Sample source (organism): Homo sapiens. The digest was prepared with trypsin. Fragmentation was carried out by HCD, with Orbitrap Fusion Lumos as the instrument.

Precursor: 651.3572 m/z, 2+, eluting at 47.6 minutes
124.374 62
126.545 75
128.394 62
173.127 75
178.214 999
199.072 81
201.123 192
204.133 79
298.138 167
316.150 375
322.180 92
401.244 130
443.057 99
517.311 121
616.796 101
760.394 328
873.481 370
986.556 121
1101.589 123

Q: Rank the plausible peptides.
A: LSDILNEK[+114.0429]AGK
ID confidence: 95%

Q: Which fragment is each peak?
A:
a2	173.127
b2	201.123
y2	204.133
b3-H2O	298.138
b3	316.150
y4	517.311
y6	760.394
y7	873.481
y8	986.556
y9	1101.589